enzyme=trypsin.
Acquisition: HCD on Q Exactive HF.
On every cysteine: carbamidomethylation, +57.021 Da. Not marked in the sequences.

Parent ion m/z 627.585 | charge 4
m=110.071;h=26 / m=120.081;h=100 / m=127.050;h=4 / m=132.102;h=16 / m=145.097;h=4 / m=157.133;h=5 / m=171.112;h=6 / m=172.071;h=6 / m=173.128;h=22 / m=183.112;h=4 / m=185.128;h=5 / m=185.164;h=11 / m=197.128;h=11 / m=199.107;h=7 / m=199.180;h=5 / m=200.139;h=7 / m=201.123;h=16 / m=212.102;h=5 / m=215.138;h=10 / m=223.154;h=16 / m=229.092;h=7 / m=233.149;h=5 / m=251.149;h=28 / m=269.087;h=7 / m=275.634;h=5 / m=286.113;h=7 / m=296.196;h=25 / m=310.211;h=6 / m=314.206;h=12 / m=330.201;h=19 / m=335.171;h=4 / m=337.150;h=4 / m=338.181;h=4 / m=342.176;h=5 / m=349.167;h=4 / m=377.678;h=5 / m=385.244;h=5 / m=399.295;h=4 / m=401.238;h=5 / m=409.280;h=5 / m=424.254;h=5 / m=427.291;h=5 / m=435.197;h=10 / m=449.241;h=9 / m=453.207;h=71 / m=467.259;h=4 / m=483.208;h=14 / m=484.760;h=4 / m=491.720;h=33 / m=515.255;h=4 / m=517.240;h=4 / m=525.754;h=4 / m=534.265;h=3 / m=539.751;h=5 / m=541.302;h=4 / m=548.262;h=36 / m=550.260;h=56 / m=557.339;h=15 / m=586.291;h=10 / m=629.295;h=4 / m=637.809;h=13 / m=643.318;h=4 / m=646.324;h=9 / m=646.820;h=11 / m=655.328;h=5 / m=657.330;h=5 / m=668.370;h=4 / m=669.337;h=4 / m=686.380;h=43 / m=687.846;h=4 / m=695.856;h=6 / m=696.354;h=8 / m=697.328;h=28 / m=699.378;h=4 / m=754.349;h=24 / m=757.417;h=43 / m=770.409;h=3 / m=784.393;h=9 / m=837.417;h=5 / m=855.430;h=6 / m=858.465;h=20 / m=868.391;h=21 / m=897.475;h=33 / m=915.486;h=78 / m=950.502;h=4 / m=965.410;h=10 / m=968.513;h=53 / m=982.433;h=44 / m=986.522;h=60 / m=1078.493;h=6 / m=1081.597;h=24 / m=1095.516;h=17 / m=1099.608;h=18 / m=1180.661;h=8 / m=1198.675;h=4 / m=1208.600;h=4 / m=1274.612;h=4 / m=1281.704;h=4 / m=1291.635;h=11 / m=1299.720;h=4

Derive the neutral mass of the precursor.
It comes to 2506.311 Da, via (m/z − 1.00728) × 4.

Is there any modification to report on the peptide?
Modifications to report: none.

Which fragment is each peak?
| m/z | ion |
|---|---|
| 110.071 | immonium H |
| 120.081 | immonium F |
| 132.102 | y1 |
| 157.133 | internal IA-CO |
| 171.112 | internal PT-CO |
| 172.071 | internal GN |
| 173.128 | internal LS-CO |
| 183.112 | internal LS-H2O |
| 185.128 | internal IA |
| 199.107 | internal PT |
| 201.123 | internal LS |
| 215.138 | y2-H2O |
| 223.154 | a2 |
| 229.092 | internal NN |
| 233.149 | y2 |
| 251.149 | b2 |
| 275.634 | b5++ |
| 286.113 | internal GNN |
| 296.196 | internal LTV-H2O |
| 314.206 | internal LTV |
| 330.201 | y3 |
| 338.181 | b3 |
| 342.176 | internal NNL |
| 349.167 | b6++ |
| 377.678 | b7++ |
| 385.244 | internal TVIA |
| 401.238 | y4 |
| 427.291 | internal LLTV |
| 435.197 | b4-H2O |
| 449.241 | y9-H2O++ |
| 453.207 | b4 |
| 483.208 | b9-NH3++ |
| 484.760 | y10-H2O++ |
| 491.720 | b9++ |
| 539.751 | b10-NH3++ |
| 541.302 | y11-H2O++ |
| 548.262 | b10++ |
| 550.260 | b5 |
| 557.339 | y5 |
| 643.318 | internal PFGNNL |
| 646.324 | b12-H2O++ |
| 646.820 | b12-NH3++ |
| 655.328 | b12++ |
| 668.370 | y6-H2O |
| 669.337 | a6 |
| 686.380 | y6 |
| 695.856 | b13-H2O++ |
| 696.354 | b13-NH3++ |
| 697.328 | b6 |
| 754.349 | b7 |
| 757.417 | y7 |
| 858.465 | y8 |
| 868.391 | b8 |
| 897.475 | y9-H2O |
| 915.486 | y9 |
| 965.410 | b9-NH3 |
| 968.513 | y10-H2O |
| 982.433 | b9 |
| 986.522 | y10 |
| 1078.493 | b10-NH3 |
| 1081.597 | y11-H2O |
| 1095.516 | b10 |
| 1099.608 | y11 |
| 1180.661 | y12-H2O |
| 1198.675 | y12 |
| 1208.600 | b11 |
| 1281.704 | y13-H2O |
| 1291.635 | b12-H2O |
| 1299.720 | y13 |

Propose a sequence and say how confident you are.
HLSDPFGNNLLTVIAGTAERAPTL
Est. probability: 0.99
Next best: n/a

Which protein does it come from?
Chlorophyll a-b binding protein CP26, chloroplastic (LHCB5, Q9XF89, Arabidopsis thaliana), residues 257 to 280 (shared; other genes: 2).

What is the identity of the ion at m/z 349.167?
The ion at m/z 349.167 is b6++, corresponding to the first 6 residues (HLSDPF), charge 2+.

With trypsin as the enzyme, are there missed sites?
Count: 1. Location: after R20.

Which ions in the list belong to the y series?
y1, y2, y3, y4, y5, y6, y7, y8, y9, y10, y11, y12 and y13.